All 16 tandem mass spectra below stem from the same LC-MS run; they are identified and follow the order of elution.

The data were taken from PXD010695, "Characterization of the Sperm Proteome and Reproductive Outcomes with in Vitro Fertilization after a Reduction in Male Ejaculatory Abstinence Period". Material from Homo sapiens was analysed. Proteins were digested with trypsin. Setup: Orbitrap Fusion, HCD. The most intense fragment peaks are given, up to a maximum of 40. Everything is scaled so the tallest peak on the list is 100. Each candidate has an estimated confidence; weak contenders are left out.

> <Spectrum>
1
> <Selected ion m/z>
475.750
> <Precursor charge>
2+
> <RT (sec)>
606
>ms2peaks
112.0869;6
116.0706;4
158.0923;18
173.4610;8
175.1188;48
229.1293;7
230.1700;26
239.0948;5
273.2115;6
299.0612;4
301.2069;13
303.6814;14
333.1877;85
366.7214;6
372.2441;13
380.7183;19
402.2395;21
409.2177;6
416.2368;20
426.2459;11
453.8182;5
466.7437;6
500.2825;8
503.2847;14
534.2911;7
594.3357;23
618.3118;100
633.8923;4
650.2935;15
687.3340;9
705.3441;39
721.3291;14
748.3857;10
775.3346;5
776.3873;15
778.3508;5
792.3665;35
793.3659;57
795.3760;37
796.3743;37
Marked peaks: 175.1188 = y1, 333.1877 = y3, 650.2935 = y6, 301.2069 = b1, 372.2441 = b2, 503.2847 = b3, 618.3118 = b4, 705.3441 = b5, 776.3873 = b6, 158.0923 = y1-NH3, 229.1293 = y2-NH3, 687.3340 = b5-H2O, 273.2115 = a1, 748.3857 = a6, 466.7437 = precursor-H2O++, 112.0869 = R-NH3 immonium, 230.1700 = cleaved tag
Ranking:
1. (tmt)-AAMDSAR - 98%
Modified residues: a TMT 6/10/11-plex tag on the N-terminus; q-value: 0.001; Precursor neutral mass: 949.485 Da

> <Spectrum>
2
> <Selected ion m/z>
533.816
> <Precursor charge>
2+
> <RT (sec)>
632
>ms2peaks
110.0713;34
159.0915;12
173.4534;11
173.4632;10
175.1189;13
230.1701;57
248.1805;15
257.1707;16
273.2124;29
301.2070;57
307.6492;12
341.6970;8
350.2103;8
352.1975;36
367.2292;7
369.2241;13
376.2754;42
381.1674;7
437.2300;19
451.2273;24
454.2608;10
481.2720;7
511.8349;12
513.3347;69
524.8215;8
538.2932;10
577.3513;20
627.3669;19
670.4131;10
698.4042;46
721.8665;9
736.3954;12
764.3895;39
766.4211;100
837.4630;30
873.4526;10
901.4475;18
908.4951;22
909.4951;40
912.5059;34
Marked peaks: 175.1189 = y1, 369.2241 = y3, 766.4211 = y8, 301.2070 = b1, 627.3669 = b5, 698.4042 = b6, 352.1975 = y3-NH3, 273.2124 = a1, 670.4131 = a6, 230.1701 = cleaved tag
Ranking:
1. (tmt)-APAASAPPR - 98%
Modified residues: a TMT 6/10/11-plex tag on the N-terminus; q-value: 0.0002; Precursor neutral mass: 1065.617 Da

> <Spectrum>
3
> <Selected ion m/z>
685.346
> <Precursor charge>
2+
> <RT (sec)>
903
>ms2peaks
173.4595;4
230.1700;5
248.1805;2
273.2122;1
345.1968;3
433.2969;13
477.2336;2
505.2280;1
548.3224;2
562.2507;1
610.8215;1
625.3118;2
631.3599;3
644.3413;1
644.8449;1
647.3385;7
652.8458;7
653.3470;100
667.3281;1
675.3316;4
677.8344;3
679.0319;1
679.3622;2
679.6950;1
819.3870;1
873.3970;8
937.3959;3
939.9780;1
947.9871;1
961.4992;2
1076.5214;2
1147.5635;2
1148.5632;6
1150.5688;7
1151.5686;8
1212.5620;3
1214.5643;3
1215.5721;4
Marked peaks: 433.2969 = y2, 548.3224 = y3, 345.1968 = b1, 505.2280 = b2, 562.2507 = b3, 675.3316 = b4, 937.3959 = b6, 631.3599 = y4-CH4SO, 961.4992 = y7-CH4SO, 873.3970 = b6-CH4SO, 477.2336 = a2, 647.3385 = a4, 653.3470 = precursor-CH4SO++, 230.1700 = cleaved tag
Ranking:
1. (tmt)-DC(cam)GIM(ox)DGK(tmt) - 90%
Modified residues: a TMT 6/10/11-plex tag on the N-terminus, carbamidomethylation on C2, oxidation on M5 and a TMT 6/10/11-plex tag on K8; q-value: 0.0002; Precursor neutral mass: 1368.677 Da

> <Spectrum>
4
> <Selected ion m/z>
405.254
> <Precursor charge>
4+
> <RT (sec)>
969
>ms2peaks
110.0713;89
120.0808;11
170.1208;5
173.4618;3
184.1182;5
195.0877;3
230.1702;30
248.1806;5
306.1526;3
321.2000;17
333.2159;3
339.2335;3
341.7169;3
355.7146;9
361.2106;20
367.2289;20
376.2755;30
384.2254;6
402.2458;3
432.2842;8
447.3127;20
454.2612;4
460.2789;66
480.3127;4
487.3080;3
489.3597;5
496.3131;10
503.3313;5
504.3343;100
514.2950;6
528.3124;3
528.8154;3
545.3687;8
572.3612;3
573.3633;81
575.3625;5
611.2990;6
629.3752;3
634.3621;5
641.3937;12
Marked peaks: 376.2755 = y1, 634.3621 = y3, 496.3131 = y4++, 367.2289 = b1, 184.1182 = b1++, 514.2950 = b2, 487.3080 = y2-H2O, 339.2335 = a1, 110.0713 = H immonium, 120.0808 = F immonium, 230.1702 = cleaved tag
Ranking:
1. (tmt)-HFLK(tmt)EEK(tmt) - 99%
Modified residues: a TMT 6/10/11-plex tag on the N-terminus, a TMT 6/10/11-plex tag on K4 and a TMT 6/10/11-plex tag on K7; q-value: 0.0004; Precursor neutral mass: 1616.987 Da

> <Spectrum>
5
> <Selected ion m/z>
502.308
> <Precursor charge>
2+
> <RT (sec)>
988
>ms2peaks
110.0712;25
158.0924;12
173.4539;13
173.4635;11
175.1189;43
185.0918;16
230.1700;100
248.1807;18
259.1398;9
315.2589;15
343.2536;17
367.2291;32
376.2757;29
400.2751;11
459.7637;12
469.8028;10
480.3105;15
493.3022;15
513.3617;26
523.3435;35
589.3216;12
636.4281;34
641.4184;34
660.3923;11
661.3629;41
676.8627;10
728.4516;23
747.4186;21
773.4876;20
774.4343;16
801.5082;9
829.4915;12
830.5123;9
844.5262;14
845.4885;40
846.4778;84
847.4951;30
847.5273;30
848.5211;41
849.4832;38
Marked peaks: 175.1189 = y1, 661.3629 = y6, 343.2536 = b1, 400.2751 = b2, 513.3617 = b3, 641.4184 = b4, 728.4516 = b5, 829.4915 = b6, 158.0924 = y1-NH3, 259.1398 = y2-NH3, 315.2589 = a1, 801.5082 = a6, 493.3022 = precursor-H2O++, 230.1700 = cleaved tag
Ranking:
1. (tmt)-IGLQSTR - 99%
Modified residues: a TMT 6/10/11-plex tag on the N-terminus; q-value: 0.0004; Precursor neutral mass: 1002.601 Da

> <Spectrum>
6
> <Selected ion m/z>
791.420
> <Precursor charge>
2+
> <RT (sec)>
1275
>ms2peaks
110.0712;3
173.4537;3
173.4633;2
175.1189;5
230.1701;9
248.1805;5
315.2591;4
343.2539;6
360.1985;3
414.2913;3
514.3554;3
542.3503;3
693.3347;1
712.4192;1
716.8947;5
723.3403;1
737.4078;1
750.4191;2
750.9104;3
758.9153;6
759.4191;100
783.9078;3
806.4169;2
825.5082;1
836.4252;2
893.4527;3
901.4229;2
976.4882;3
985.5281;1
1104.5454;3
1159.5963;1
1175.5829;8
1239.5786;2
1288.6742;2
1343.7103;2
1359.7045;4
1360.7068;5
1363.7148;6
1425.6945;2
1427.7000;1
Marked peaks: 175.1189 = y1, 693.3347 = y6, 806.4169 = y7, 893.4527 = y8, 1239.5786 = y11, 343.2539 = b1, 414.2913 = b2, 542.3503 = b3, 976.4882 = y9-CH4SO, 1104.5454 = y10-CH4SO, 1175.5829 = y11-CH4SO, 712.4192 = b5-CH4SO, 825.5082 = b6-CH4SO, 985.5281 = b7-CH4SO, 1159.5963 = b9-CH4SO, 1343.7103 = b11-CH4SO, 315.2591 = a1, 514.3554 = a3, 759.4191 = precursor-CH4SO++, 230.1701 = cleaved tag
Ranking:
1. (tmt)-LAQM(ox)SIC(cam)SSLAR - 90%
Modified residues: a TMT 6/10/11-plex tag on the N-terminus, oxidation on M4 and carbamidomethylation on C7; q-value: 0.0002; Precursor neutral mass: 1580.825 Da

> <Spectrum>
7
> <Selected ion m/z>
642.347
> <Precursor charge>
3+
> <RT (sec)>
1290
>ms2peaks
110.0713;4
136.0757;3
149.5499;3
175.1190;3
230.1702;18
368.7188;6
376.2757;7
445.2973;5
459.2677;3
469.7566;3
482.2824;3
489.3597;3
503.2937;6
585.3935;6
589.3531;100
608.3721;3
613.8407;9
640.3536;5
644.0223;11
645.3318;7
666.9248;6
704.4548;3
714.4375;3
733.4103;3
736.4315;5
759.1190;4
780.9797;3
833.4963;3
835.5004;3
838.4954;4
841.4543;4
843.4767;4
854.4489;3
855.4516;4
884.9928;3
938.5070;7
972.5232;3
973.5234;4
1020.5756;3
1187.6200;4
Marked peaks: 175.1190 = y1, 503.2937 = y5, 640.3536 = y6, 854.4489 = y8, 714.4375 = b6, 843.4767 = b7, 972.5232 = b8, 110.0713 = H immonium, 230.1702 = cleaved tag
Ranking:
1. (tmt)-LVTGGGEEVDVHSLGAR - 90%
Modified residues: a TMT 6/10/11-plex tag on the N-terminus; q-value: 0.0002; Precursor neutral mass: 1924.019 Da

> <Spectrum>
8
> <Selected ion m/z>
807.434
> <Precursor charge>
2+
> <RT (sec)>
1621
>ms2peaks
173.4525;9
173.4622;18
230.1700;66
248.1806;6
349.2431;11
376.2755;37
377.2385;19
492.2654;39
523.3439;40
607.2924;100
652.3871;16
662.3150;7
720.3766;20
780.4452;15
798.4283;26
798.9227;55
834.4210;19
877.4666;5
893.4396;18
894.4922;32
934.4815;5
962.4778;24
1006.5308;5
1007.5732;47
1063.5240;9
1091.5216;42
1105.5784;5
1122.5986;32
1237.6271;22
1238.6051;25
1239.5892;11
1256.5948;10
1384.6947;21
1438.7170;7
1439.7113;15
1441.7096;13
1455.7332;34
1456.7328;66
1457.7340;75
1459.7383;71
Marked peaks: 376.2755 = y1, 523.3439 = y2, 652.3871 = y3, 780.4452 = y4, 894.4922 = y5, 1007.5732 = y6, 1122.5986 = y7, 1237.6271 = y8, 377.2385 = b1, 492.2654 = b2, 607.2924 = b3, 720.3766 = b4, 834.4210 = b5, 962.4778 = b6, 1091.5216 = b7, 877.4666 = y5-NH3, 1105.5784 = y7-NH3, 349.2431 = a1, 934.4815 = a6, 1063.5240 = a7, 798.4283 = precursor-H2O++, 798.9227 = precursor-NH3++, 230.1700 = cleaved tag
Ranking:
1. (tmt)-FDDINQEFK(tmt) - 99%
Modified residues: a TMT 6/10/11-plex tag on the N-terminus and a TMT 6/10/11-plex tag on K9; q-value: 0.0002; Precursor neutral mass: 1612.853 Da

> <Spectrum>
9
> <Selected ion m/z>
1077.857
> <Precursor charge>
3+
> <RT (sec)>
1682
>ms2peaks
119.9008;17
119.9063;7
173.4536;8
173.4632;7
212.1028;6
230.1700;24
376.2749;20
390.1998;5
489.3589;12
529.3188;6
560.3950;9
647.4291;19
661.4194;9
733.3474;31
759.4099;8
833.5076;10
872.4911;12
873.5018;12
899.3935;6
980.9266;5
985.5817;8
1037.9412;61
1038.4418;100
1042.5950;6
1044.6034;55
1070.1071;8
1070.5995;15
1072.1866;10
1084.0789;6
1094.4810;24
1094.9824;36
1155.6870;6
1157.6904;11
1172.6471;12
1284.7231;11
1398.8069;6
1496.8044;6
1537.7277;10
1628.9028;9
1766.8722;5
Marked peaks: 376.2749 = y1, 489.3589 = y2, 560.3950 = y3, 647.4291 = y4, 833.5076 = y5, 1044.6034 = y7, 1157.6904 = y8, 1766.8722 = y14, 390.1998 = b1, 733.3474 = b8++, 1037.9412 = b14++, 1094.4810 = b15++, 1072.1866 = precursor-NH3+++, 212.1028 = internal PN, 230.1700 = cleaved tag, 1038.4418 = b14++ isotope, 1094.9824 = b15++ isotope
Ranking:
1. (tmt)-C(cam)ESEEK(tmt)EDGGGC(cam)YDIPNWSALK(tmt) - 90%
Modified residues: a TMT 6/10/11-plex tag on the N-terminus, carbamidomethylation on C1, a TMT 6/10/11-plex tag on K6, carbamidomethylation on C12 and a TMT 6/10/11-plex tag on K22; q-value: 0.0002; Precursor neutral mass: 3230.549 Da

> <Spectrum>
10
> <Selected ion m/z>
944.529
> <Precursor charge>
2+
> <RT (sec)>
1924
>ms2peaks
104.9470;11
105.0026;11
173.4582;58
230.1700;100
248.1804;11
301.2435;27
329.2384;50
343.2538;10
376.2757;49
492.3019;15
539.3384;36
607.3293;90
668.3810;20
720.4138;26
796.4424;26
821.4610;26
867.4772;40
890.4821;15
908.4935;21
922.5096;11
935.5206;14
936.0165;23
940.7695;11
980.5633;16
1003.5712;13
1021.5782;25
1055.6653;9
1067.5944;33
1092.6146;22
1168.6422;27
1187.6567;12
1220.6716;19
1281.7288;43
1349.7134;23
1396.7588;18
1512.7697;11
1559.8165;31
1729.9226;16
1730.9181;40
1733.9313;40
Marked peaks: 376.2757 = y1, 539.3384 = y2, 668.3810 = y3, 796.4424 = y4, 867.4772 = y5, 980.5633 = y6, 1067.5944 = y7, 1168.6422 = y8, 1281.7288 = y9, 1396.7588 = y10, 1559.8165 = y11, 329.2384 = b1, 492.3019 = b2, 607.3293 = b3, 720.4138 = b4, 821.4610 = b5, 908.4935 = b6, 1021.5782 = b7, 1092.6146 = b8, 1220.6716 = b9, 1349.7134 = b10, 1512.7697 = b11, 890.4821 = b6-H2O, 1003.5712 = b7-H2O, 301.2435 = a1, 935.5206 = precursor-H2O++, 936.0165 = precursor-NH3++, 230.1700 = cleaved tag
Ranking:
1. (tmt)-VYDLTSLAQEYK(tmt) - 99%
Modified residues: a TMT 6/10/11-plex tag on the N-terminus and a TMT 6/10/11-plex tag on K12; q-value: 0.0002; Precursor neutral mass: 1887.043 Da

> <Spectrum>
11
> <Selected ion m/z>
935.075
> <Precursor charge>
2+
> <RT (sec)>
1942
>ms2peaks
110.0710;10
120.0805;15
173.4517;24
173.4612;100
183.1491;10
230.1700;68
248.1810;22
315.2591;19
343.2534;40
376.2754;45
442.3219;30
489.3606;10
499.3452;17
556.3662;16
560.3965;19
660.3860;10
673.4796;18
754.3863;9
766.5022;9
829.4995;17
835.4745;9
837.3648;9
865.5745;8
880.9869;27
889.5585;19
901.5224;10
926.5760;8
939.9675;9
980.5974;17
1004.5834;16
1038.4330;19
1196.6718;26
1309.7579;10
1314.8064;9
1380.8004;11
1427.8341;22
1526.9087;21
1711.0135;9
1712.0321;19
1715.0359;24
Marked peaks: 376.2754 = y1, 489.3606 = y2, 560.3965 = y3, 673.4796 = y4, 889.5585 = y6, 1004.5834 = y7, 1427.8341 = y12, 1526.9087 = y13, 343.2534 = b1, 442.3219 = b2, 499.3452 = b3, 556.3662 = b4, 766.5022 = b6, 865.5745 = b7, 980.5974 = b8, 1196.6718 = b10, 1309.7579 = b11, 1380.8004 = b12, 315.2591 = a1, 230.1700 = cleaved tag
Ranking:
1. (tmt)-LVGGPLVDTDIALK(tmt) - 99%
Modified residues: a TMT 6/10/11-plex tag on the N-terminus and a TMT 6/10/11-plex tag on K14; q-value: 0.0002; Precursor neutral mass: 1868.135 Da

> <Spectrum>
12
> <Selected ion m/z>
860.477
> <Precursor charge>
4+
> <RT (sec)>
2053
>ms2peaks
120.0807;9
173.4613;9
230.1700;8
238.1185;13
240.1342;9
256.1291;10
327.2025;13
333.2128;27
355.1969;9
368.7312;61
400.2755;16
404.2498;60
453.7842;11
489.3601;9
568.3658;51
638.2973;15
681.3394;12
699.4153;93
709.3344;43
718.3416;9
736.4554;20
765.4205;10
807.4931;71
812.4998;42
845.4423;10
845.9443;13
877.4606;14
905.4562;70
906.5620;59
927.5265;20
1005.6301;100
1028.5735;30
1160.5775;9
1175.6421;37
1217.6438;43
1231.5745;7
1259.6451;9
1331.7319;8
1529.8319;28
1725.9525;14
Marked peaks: 699.4153 = y6, 812.4998 = y7, 927.5265 = y8, 1028.5735 = y9, 1175.6421 = y10, 1331.7319 = y12, 1529.8319 = y14, 765.4205 = y14++, 1725.9525 = y16, 1217.6438 = y24++, 400.2755 = b2, 568.3658 = b4, 736.4554 = b6, 807.4931 = b7, 906.5620 = b8, 1005.6301 = b9, 238.1185 = internal PTG-H2O, 240.1342 = internal APA, 256.1291 = internal PTG, 355.1969 = internal VPTG, 120.0807 = F immonium, 230.1700 = cleaved tag
Ranking:
1. (tmt)-VAPAPAAVVPPTGPGMAPVPTGVFTDIPISNIR - 90%
Modified residues: a TMT 6/10/11-plex tag on the N-terminus; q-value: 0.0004; Precursor neutral mass: 3437.879 Da

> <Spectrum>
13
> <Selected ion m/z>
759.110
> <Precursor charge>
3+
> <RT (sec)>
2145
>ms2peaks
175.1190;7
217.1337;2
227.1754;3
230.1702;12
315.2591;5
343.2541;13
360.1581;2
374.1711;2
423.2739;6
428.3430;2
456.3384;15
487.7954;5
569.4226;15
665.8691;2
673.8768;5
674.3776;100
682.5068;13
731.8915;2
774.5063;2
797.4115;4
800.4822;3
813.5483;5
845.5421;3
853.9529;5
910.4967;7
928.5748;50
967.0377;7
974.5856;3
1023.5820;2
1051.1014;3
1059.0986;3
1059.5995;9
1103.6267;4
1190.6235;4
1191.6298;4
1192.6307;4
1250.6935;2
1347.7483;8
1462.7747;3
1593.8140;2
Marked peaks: 175.1190 = y1, 774.5063 = y4, 845.5421 = y5, 423.2739 = y5++, 974.5856 = y6, 487.7954 = y6++, 1103.6267 = y7, 1250.6935 = y8, 1347.7483 = y9, 674.3776 = y9++, 1462.7747 = y10, 731.8915 = y10++, 1593.8140 = y11, 797.4115 = y11++, 853.9529 = y12++, 910.4967 = y13++, 967.0377 = y14++, 343.2541 = b1, 456.3384 = b2, 569.4226 = b3, 682.5068 = b4, 813.5483 = b5, 928.5748 = b6, 1051.1014 = b14++, 665.8691 = y9-NH3++, 315.2591 = a1, 428.3430 = a2, 227.1754 = internal II, 360.1581 = internal LMD, 374.1711 = internal PFE, 230.1702 = cleaved tag
Ranking:
1. (tmt)-LIILMDPFEEALK(tmt)ER - 99%
Modified residues: a TMT 6/10/11-plex tag on the N-terminus and a TMT 6/10/11-plex tag on K13; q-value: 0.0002; Precursor neutral mass: 2274.308 Da

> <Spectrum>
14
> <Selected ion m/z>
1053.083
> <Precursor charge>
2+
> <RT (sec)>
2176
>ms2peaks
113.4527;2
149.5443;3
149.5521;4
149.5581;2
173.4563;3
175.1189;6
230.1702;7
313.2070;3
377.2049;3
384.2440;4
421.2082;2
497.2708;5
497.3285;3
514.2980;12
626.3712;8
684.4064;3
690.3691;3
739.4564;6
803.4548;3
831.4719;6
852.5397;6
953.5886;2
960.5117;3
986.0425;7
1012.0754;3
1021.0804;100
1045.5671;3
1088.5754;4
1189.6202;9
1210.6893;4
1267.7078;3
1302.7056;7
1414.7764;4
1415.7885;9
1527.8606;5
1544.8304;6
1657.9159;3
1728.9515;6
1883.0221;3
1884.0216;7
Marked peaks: 175.1189 = y1, 514.2980 = y4, 684.4064 = y6, 831.4719 = y7, 960.5117 = y8, 1088.5754 = y9, 1189.6202 = y10, 1302.7056 = y11, 1415.7885 = y12, 1544.8304 = y13, 1657.9159 = y14, 1728.9515 = y15, 377.2049 = b1, 690.3691 = b4, 803.4548 = b5, 497.2708 = y4-NH3, 384.2440 = b2-CH4SO, 497.3285 = b3-CH4SO, 626.3712 = b4-CH4SO, 739.4564 = b5-CH4SO, 852.5397 = b6-CH4SO, 953.5886 = b7-CH4SO, 1210.6893 = b9-CH4SO, 1414.7764 = b11-CH4SO, 1527.8606 = b12-CH4SO, 1021.0804 = precursor-CH4SO++, 230.1702 = cleaved tag
Ranking:
1. (tmt)-M(ox)ALELLTQEFGIPIER - 99%
Modified residues: a TMT 6/10/11-plex tag on the N-terminus and oxidation on M1; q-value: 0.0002; Precursor neutral mass: 2104.151 Da

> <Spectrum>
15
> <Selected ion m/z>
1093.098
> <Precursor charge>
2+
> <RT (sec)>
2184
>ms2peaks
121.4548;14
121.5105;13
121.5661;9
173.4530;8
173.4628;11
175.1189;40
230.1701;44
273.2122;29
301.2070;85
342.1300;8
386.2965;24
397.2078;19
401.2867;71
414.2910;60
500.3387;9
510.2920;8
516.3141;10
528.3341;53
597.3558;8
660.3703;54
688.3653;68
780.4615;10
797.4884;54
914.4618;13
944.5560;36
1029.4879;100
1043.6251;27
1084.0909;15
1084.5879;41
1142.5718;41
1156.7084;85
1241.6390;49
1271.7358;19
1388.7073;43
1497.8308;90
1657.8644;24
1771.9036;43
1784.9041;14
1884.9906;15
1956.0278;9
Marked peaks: 175.1189 = y1, 401.2867 = y3, 516.3141 = y4, 797.4884 = y7, 944.5560 = y8, 1043.6251 = y9, 1156.7084 = y10, 1271.7358 = y11, 1497.8308 = y13, 1657.8644 = y14, 1771.9036 = y15, 1884.9906 = y16, 301.2070 = b1, 414.2910 = b2, 528.3341 = b3, 688.3653 = b4, 914.4618 = b6, 1029.4879 = b7, 1142.5718 = b8, 1241.6390 = b9, 1388.7073 = b10, 1784.9041 = b14, 780.4615 = y7-NH3, 273.2122 = a1, 386.2965 = a2, 500.3387 = a3, 660.3703 = a4, 1084.0909 = precursor-H2O++, 1084.5879 = precursor-NH3++, 342.1300 = internal PED, 397.2078 = internal PALD, 510.2920 = internal PALDI, 230.1701 = cleaved tag
Ranking:
1. (tmt)-AINC(cam)PEDIVFPALDILR - 99%
Modified residues: a TMT 6/10/11-plex tag on the N-terminus and carbamidomethylation on C4; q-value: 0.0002; Precursor neutral mass: 2184.181 Da

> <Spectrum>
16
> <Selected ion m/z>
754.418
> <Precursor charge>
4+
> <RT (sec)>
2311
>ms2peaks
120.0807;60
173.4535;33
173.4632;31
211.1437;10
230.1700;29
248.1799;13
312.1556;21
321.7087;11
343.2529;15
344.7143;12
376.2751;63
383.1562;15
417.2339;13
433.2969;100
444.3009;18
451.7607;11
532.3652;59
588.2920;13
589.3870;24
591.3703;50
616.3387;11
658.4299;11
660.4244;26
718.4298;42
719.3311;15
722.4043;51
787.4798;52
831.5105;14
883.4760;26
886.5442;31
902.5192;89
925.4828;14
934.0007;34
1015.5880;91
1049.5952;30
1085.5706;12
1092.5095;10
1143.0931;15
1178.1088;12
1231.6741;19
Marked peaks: 376.2751 = y1, 433.2969 = y2, 532.3652 = y3, 660.4244 = y4, 883.4760 = y12++, 934.0007 = y13++, 343.2529 = b1, 444.3009 = b2, 591.3703 = b3, 902.5192 = b6, 1049.5952 = b7, 1085.5706 = b15++, 1178.1088 = b17++, 925.4828 = y13-NH3++, 312.1556 = internal PVD, 120.0807 = F immonium, 230.1700 = cleaved tag
Ranking:
1. (tmt)-ITFPVDFVTGDK(tmt)FDENAQVGK(tmt) - 99%
Modified residues: a TMT 6/10/11-plex tag on the N-terminus, a TMT 6/10/11-plex tag on K12 and a TMT 6/10/11-plex tag on K21; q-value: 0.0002; Precursor neutral mass: 3013.643 Da